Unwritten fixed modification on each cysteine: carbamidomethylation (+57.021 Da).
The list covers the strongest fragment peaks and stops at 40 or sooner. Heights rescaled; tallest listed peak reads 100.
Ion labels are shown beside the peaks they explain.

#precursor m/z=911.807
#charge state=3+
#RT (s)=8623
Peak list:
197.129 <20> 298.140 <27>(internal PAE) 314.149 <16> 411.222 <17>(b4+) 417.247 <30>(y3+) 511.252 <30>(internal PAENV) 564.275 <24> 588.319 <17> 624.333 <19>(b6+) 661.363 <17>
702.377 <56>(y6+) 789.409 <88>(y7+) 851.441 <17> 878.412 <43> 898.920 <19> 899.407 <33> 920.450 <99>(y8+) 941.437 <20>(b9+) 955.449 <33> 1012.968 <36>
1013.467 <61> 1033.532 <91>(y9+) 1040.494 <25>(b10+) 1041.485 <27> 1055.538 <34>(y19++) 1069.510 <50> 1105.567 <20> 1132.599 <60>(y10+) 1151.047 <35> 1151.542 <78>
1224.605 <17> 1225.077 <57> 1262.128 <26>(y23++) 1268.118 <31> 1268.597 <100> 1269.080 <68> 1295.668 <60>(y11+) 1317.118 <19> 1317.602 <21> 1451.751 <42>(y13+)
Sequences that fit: {"IPAENVMGEVNKGVYVLMSGLDIER": "confident"}
Molecular formula: C119H197N31O38S2 | Calculated monoisotopic mass: 2732.3877 Da | Source protein: Isovaleryl-CoA dehydrogenase, mitochondrial (NEMVEDRAFT_v1g194219, A7SWC2) | Observed mass: 2732.399 Da | Order not shown by the fragments: I1-P2, A3-E4, N5-V6, M7-E9, N11-K12, G13-V14, G20-D22, I23-R25

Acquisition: The material is from Nematostella vectensis. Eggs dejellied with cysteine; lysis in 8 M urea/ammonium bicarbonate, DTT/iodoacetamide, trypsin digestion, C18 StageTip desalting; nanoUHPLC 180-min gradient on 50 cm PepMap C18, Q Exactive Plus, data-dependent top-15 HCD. Proteolytic enzyme: trypsin. The method of fragmentation was HCD.